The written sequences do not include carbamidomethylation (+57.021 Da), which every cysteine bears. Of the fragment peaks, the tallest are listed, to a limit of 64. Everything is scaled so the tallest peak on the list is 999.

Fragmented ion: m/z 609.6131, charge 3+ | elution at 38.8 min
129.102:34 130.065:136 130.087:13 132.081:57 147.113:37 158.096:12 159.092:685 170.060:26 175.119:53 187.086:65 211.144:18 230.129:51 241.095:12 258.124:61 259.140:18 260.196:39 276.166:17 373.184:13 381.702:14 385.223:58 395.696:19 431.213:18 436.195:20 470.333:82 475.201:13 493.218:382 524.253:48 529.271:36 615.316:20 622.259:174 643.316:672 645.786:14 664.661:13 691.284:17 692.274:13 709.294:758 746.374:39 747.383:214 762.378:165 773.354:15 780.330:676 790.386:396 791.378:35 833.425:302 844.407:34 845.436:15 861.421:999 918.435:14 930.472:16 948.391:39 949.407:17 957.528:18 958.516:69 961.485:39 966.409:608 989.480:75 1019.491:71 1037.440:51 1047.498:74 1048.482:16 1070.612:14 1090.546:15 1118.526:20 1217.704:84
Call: RLDSGNFAWASEGCTR
Posterior probability: 99%
Next best: -
PTMs: only the fixed ones
Monoisotopic mass: 1825.8166 Da
Matched intensity: 80%
Bond coverage: 12 of 15
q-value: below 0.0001
Species: Sordaria macrospora
Order taken from the database: R1-D3, S4-G5
Annotated peaks: imm(W) = 159.092 | y1 = 175.119 | int. AW-CO = 230.129 | int. AW = 258.124 | y2-NH3 = 259.140 | y2 = 276.166 | b3 = 385.223 | b7 2+ = 395.696 | b8 2+ = 431.213 | y3 = 436.195 | y4 = 493.218 | b9 2+ = 524.253 | b5 = 529.271 | a6 = 615.316 | y5 = 622.259 | b6 = 643.316 | y6-H2O = 691.284 | y6-NH3 = 692.274 | y6 = 709.294 | b7-NH3 = 773.354 | y7 = 780.330 | b7 = 790.386 | a8 = 833.425 | b8 = 861.421 | y8-H2O = 948.391 | y8 = 966.409 | y9 = 1037.440 | b9 = 1047.498 | a10 = 1090.546 | b10 = 1118.526

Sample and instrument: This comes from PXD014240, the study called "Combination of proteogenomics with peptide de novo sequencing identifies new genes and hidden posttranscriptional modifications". The biological source of the sample is Sordaria macrospora. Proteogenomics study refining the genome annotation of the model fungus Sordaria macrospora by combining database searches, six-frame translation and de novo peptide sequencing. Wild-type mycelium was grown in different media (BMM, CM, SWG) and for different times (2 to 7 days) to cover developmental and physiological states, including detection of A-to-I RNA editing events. Sample conditions: strain: R19027 (wild type); genotype: wild type; genome: PRJNA391581; material: mycelium; time: 7 days; medium: BMM liquid medium; method: trypsin digestion, pH 8. The sample was digested using trypsin.